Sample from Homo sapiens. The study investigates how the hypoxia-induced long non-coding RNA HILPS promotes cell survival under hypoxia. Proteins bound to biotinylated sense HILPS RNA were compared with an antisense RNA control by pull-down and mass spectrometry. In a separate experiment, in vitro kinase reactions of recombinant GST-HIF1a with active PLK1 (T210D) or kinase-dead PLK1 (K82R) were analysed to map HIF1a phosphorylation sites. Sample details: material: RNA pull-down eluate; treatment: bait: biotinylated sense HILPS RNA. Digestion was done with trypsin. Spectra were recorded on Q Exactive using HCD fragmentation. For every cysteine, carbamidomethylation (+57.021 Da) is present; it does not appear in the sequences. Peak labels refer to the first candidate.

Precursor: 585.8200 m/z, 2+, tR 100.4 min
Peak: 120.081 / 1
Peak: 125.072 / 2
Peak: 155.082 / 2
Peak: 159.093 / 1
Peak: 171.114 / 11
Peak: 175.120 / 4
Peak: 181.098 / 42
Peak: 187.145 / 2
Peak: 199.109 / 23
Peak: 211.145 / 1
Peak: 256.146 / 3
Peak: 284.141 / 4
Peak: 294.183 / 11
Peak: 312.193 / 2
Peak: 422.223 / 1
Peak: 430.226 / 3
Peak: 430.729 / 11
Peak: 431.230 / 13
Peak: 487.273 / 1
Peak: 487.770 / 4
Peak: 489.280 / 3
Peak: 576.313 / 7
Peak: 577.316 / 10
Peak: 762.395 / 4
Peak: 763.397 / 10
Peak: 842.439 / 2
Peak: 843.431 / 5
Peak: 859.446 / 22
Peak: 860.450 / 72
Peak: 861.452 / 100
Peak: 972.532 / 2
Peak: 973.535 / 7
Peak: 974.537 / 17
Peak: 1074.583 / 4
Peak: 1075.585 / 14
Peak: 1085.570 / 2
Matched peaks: 159.093: W immonium, 171.114: a(2), 175.120: y(1), 181.098: b(2)-H2O, 199.109: b(2), 294.183: b(3)-H2O, 312.193: b(3), 430.226: y(8)++, 489.280: y(5), 576.313: y(6), 577.316: b(5)-H2O, 762.395: y(7), 859.446: y(8), 972.532: y(9)
Possible sequences:
  PTLPWSGSGLR - secure, 99%
Modified residues: none | Elemental formula: C53H83N15O15 | Mass error: +5.2 ppm | Explained intensity: 34% | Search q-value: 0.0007 | Protein match: Acetyl-CoA carboxylase 1 (ACACA, Q13085) | Residues: 256-266 | Peptide ends: one end was not made by the enzyme | Order not shown by the fragments: P1-T2, G7-L10